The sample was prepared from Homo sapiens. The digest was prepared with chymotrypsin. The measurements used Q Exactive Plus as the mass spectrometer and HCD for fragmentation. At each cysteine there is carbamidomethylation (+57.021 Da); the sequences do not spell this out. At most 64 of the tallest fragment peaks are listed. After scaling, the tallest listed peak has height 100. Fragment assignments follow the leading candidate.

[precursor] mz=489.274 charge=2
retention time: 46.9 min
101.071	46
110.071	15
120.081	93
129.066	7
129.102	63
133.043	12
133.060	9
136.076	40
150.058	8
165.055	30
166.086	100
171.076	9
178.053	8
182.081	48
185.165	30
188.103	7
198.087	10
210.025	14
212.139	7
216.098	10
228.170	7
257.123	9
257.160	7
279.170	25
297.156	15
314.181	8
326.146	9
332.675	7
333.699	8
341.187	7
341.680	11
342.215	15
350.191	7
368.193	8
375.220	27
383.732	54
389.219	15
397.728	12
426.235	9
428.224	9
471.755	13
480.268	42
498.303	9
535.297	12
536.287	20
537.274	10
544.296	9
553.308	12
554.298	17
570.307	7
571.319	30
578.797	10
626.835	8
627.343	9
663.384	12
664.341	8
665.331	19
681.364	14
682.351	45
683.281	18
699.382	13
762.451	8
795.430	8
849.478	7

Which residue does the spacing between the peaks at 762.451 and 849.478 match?
It works out to 87.027, which fits serine (S) (residue mass 87.032).

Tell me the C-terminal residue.
F (phenylalanine).

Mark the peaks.
m/z 166.086: y1 +F
m/z 279.170: y2 +L
m/z 663.384: y5 +KQQ
m/z 762.451: y6 +V
m/z 849.478: y7 +S
m/z 216.098: b2 +QS
m/z 571.319: b5 +VKQ
m/z 699.382: b6 +Q
m/z 350.191: b6^2
m/z 389.219: y3-H2O
m/z 198.087: b2-H2O
m/z 297.156: b3-H2O
m/z 426.235: b4-NH3
m/z 553.308: b5-H2O
m/z 554.298: b5-NH3
m/z 681.364: b6-H2O
m/z 682.351: b6-NH3
m/z 341.187: b6-H2O^2
m/z 341.680: b6-NH3^2
m/z 795.430: b7-NH3
m/z 397.728: b7-H2O^2
m/z 101.071: a1
m/z 188.103: a2
m/z 480.268: p-H2O^2
m/z 228.170: internal VK
m/z 257.123: internal QQ
m/z 257.160: internal KQ
m/z 498.303: internal KQQL
m/z 120.081: imm F

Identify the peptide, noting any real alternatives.
1. QSVKQQLF	99%